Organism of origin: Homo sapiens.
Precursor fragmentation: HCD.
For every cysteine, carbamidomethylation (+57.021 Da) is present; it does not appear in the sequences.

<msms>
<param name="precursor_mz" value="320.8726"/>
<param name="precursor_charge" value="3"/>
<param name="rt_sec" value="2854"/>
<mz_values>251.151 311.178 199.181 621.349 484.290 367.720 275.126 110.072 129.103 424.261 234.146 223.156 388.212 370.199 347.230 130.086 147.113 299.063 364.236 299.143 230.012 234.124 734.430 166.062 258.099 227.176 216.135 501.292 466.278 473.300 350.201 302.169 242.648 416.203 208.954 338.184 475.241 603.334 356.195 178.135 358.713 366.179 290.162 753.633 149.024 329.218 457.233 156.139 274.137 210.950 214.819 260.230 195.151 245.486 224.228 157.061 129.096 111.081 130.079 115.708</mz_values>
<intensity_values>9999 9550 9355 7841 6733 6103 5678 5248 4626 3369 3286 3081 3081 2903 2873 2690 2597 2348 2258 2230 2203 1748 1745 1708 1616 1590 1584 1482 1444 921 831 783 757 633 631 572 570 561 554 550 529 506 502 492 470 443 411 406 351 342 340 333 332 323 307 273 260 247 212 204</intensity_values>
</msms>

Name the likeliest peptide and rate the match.
ILLHHLSK (confidence 0.99)

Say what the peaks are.
immonium H	110.072
y1-H2O	129.103
y1-NH3	130.086
y1	147.113
a2	199.181
y2-H2O	216.135
int LH-CO	223.156
b2	227.176
y2	234.146
y4²⁺	242.648
int LH	251.151
int HH	275.126
y5-H2O²⁺	302.169
y5²⁺	311.178
y3-H2O	329.218
int HLS	338.184
y3	347.230
y6-H2O²⁺	358.713
b6²⁺	364.236
y6²⁺	367.720
int LHH	388.212
y7²⁺	424.261
y4-H2O	466.278
int HHLS	475.241
y4	484.290
int LLHH	501.292
y5-H2O	603.334
y5	621.349
y6	734.430